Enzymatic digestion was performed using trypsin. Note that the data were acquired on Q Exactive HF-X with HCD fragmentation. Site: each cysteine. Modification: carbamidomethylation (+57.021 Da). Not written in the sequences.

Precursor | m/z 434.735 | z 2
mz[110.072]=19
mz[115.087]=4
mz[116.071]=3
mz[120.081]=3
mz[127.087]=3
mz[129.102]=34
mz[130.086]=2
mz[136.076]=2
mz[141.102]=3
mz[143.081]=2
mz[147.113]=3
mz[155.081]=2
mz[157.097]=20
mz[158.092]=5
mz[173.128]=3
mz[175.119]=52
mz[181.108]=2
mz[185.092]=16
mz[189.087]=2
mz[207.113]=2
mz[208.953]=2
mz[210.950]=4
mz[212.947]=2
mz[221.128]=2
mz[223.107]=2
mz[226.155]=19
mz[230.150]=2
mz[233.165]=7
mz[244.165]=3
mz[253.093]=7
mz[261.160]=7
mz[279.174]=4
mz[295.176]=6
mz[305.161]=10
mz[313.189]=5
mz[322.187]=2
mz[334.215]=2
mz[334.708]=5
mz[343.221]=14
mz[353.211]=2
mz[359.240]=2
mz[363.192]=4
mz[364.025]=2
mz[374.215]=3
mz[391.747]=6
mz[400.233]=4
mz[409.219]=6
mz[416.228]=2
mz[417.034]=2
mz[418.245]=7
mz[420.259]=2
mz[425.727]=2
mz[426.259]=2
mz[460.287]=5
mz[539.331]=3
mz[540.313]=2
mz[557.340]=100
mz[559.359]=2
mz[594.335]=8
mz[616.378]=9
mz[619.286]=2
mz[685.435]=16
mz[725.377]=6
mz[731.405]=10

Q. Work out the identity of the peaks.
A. [(175.119, "y(1)"), (110.072, "H immonium"), (731.405, "y(7)"), (616.378, "y(6)"), (253.093, "b(2)"), (158.092, "y(1)-NH3"), (359.240, "y(3)"), (425.727, "parent-H2O++")]

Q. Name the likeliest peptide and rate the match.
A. HDSAVLAR (95%)

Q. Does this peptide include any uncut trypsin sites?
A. None present.